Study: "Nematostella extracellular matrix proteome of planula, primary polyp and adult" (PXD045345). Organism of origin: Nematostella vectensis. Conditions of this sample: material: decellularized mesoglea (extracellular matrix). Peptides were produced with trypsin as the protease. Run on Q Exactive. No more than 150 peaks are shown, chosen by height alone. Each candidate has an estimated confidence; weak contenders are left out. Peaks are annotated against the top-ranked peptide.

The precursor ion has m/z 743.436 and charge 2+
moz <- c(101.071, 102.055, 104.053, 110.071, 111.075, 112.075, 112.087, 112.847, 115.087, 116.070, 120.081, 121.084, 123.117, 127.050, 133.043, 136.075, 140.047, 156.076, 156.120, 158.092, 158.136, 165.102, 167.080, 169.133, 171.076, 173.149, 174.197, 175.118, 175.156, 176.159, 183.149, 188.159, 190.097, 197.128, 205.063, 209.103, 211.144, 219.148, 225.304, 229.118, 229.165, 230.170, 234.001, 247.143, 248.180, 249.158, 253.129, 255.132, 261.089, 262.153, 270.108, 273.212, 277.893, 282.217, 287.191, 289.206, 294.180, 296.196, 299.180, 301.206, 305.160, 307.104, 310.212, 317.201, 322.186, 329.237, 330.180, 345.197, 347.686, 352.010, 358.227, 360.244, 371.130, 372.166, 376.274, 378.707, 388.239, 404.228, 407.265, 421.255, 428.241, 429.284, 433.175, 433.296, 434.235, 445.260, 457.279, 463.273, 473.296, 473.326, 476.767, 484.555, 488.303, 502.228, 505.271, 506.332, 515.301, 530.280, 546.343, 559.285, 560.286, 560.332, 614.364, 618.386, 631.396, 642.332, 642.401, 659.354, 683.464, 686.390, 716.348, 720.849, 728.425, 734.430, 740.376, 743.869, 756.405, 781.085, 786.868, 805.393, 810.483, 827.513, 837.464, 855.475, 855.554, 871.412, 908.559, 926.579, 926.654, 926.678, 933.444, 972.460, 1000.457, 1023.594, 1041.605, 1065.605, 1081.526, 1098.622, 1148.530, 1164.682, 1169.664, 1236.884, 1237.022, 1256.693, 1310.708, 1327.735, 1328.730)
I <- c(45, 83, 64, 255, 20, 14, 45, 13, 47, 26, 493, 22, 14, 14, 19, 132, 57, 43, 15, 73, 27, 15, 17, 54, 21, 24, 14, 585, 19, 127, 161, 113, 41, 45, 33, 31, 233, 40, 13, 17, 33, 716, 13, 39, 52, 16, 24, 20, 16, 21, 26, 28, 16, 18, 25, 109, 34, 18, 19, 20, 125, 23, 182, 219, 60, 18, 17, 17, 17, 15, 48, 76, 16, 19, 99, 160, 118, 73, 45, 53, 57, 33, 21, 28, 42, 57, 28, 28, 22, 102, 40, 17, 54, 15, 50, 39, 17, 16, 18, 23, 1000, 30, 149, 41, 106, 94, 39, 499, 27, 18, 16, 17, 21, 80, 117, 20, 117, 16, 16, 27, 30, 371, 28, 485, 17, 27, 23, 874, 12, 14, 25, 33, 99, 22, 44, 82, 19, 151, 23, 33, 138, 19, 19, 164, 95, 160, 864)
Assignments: [(175.118, "y1 +R"), (322.186, "y2 +F"), (421.255, "y3 +V"), (631.396, "y5 +PI"), (827.513, "y7 +PV"), (926.579, "y8 +V"), (1041.605, "y9 +D"), (1098.622, "y10 +G"), (1169.664, "y11 +A"), (317.201, "b1 +[+229.1629]-S"), (388.239, "b2 +A"), (445.260, "b3 +G"), (560.286, "b4 +D"), (659.354, "b5 +V"), (756.405, "b6 +P"), (855.475, "b7 +V"), (1065.605, "b9 +PI"), (1164.682, "b10 +V"), (158.092, "y1-NH3"), (305.160, "y2-NH3"), (404.228, "y3-NH3"), (614.364, "y5-NH3"), (810.483, "y7-NH3"), (1023.594, "y9-H2O"), (837.464, "b7-H2O"), (289.206, "a1"), (360.244, "a2"), (734.430, "parent-H2O++"), (169.133, "int VP-CO"), (183.149, "int PI-CO"), (197.128, "int VP"), (211.144, "int PI"), (219.148, "int VF-CO"), (247.143, "int VF"), (294.180, "int PVP"), (296.196, "int VPV"), (310.212, "int VPI"), (407.265, "int PVPI"), (457.279, "int PIVF"), (506.332, "int PVPIV"), (112.087, "immonium R-NH3"), (120.081, "immonium F"), (230.170, "tag ion"), (121.084, "immonium F M+1")]
Likeliest peptide: [+229.1629]-SAGDVPVPIVFR [confident]
Modifications: a TMT 6/10/11-plex tag on the N-terminus
Formula: C66[13C]4H113N16[15N]O18
Monoisotopic mass: 1484.8554 Da
Intensity explained: 62%
Bond coverage: 10 of 11
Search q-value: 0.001
From protein: Pyruvate dehydrogenase E1 component subunit beta (NEMVEDRAFT_v1g236978, A7S6S9)
Species: Nematostella vectensis
Measured neutral mass: 1484.857 Da
Cleavage: one end was not made by the enzyme
Residues whose order the peaks leave open: P8-I9